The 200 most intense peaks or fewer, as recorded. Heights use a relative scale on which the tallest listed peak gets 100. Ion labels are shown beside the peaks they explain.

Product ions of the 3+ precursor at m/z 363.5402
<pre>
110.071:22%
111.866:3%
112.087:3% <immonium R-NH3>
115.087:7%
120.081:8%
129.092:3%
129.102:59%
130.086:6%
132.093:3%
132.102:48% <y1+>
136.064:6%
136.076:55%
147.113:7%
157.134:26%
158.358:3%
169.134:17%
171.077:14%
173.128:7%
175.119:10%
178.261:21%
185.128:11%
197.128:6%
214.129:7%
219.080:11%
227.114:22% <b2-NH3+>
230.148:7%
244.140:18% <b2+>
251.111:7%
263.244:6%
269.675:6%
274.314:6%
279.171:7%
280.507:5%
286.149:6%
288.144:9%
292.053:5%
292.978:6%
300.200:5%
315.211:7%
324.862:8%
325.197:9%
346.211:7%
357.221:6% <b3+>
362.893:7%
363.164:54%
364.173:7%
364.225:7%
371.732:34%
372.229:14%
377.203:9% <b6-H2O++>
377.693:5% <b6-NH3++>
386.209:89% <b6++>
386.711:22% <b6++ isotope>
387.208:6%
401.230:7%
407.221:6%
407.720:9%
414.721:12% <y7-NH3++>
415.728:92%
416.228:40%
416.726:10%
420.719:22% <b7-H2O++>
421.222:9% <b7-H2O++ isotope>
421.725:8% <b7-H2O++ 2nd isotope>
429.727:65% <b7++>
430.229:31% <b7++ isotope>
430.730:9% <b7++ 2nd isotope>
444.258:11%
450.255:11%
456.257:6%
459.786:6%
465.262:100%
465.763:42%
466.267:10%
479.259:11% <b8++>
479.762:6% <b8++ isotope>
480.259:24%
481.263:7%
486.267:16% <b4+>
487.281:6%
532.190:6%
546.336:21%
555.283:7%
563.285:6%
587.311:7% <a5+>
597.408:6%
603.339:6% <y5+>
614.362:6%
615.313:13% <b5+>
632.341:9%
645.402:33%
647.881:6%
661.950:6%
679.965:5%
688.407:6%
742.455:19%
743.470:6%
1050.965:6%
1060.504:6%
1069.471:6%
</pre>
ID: SRLEERSVL (99%)
Modified residues: none
Calculated monoisotopic mass: 1087.5986 Da
Matched intensity: 29%
Protein match: Protein unc-45 homolog A (UNC45A, Q9H3U1)
Protein positions: 578-586
Protein's organism: Homo sapiens
Order not fixed by the main ion series: S1-R2

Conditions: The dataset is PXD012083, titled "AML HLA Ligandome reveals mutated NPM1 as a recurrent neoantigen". The sample originates from Homo sapiens. Conditions of this sample: clinical group: acute myeloid leukemia; extract: HLA-bound peptides (immunoprecipitation). Keep in mind that nobody digested this sample with a protease before measuring it. The fragments were produced by HCD.